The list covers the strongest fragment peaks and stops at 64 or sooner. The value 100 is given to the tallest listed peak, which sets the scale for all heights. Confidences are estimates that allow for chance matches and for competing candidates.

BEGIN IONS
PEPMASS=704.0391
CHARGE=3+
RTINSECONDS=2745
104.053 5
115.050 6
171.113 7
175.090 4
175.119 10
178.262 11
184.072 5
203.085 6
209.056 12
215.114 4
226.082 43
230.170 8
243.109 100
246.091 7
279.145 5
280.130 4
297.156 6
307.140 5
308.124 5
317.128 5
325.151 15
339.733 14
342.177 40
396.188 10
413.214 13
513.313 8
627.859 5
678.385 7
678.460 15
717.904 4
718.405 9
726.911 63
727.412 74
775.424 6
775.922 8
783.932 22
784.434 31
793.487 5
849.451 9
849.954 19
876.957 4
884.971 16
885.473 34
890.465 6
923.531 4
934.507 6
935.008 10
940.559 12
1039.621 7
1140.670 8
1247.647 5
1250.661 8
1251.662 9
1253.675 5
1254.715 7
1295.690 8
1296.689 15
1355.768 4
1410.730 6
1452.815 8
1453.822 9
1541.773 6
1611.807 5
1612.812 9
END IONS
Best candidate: NQVAMNPTNTVFDAK[+304.2071]R [confident]
PTMs: a TMTpro tag on K15
Chemical formula: C84[13C]7H149N25[15N]2O28S
Intensity explained: 78%
Bond coverage: 13 of 15
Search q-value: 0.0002
Residues whose order the peaks leave open: N1-Q2, A14-K15
Peak labels: {"y1": 175.12, "y3": 678.46, "y3++": 339.73, "y4": 793.49, "y5": 940.56, "y6": 1039.62, "y7": 1140.67, "y8": 1254.72, "y8++": 627.86, "y9": 1355.77, "y9++": 678.39, "y10": 1452.82, "y10++": 726.91, "y11++": 783.93, "y12++": 849.45, "y13++": 884.97, "y14++": 934.51, "b2": 243.11, "b3": 342.18, "b4": 413.21, "y5-NH3": 923.53, "y10-H2O++": 717.90, "y11-NH3++": 775.42, "b2-NH3": 226.08, "b3-NH3": 325.15, "b4-NH3": 396.19, "a2": 215.11, "VA internal": 171.11, "AM-CO internal": 175.09, "AM internal": 203.09, "MN internal": 246.09, "AMN internal": 317.13, "immonium M": 104.05, "y10++ isotope": 727.41, "y11-NH3++ isotope": 775.92, "y11++ isotope": 784.43, "y13++ isotope": 885.47, "y14++ isotope": 935.01, "y10 isotope": 1453.82}

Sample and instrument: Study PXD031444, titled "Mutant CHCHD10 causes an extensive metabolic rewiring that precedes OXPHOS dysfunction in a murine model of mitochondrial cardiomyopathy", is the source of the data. Organism(s): Mus musculus. Sample details: material: heart. The digestion used trypsin. Measured on Orbitrap Fusion Lumos (HCD).